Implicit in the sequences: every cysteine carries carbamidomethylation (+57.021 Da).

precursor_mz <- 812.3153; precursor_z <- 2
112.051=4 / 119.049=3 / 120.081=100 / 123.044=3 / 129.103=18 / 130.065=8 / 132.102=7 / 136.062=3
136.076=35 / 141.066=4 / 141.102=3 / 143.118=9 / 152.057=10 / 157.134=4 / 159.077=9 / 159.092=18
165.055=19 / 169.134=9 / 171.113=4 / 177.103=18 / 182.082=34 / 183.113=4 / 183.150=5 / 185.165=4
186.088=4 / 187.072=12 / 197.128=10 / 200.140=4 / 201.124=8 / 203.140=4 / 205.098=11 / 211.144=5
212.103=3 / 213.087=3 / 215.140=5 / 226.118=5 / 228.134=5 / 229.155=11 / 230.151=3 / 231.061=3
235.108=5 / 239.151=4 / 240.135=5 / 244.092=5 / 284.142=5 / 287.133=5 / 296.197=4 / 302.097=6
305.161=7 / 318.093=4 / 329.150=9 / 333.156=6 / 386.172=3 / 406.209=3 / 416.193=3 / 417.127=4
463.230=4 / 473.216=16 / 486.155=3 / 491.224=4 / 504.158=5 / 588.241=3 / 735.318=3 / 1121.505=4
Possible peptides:
* GEDDSWDFGTGAGFY 0.99
Formula: C73H90N16O27 | Calculated mass: 1622.6161 Da | Precursor error: -0.1 ppm | Share of listed intensity explained: 51% | Bond coverage: 7 of 14 | Protein: S-formylglutathione hydrolase (Esd, Q9R0P3) | Taxon: Mus musculus | Precursor neutral mass: 1622.616 Da | Peptide ends: one end was not made by the enzyme | Stretches of unproven order: G1-E2, W6-A12
Fragment matches:
Imm-F: 120.081
Imm-Y: 136.076
a2: 159.077
Imm-W: 159.092
internal FG-CO: 177.103
y1: 182.082
internal GAG: 186.088
b2: 187.072
internal FG: 205.098
internal DD: 231.061
b3: 302.097
internal DDS: 318.093
y2: 329.150
internal GAGF: 333.156
y3: 386.172
b4: 417.127
b5: 504.158

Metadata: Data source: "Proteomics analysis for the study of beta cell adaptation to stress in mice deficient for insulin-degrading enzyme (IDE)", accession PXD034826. Sample species: Mus musculus. Conditions of this sample: strain: NOD; material: pancreatic islets. Proteins were digested with trypsin. Acquisition was done on timsTOF. Fragments with a clear isotope pattern were recalculated as singly charged ions.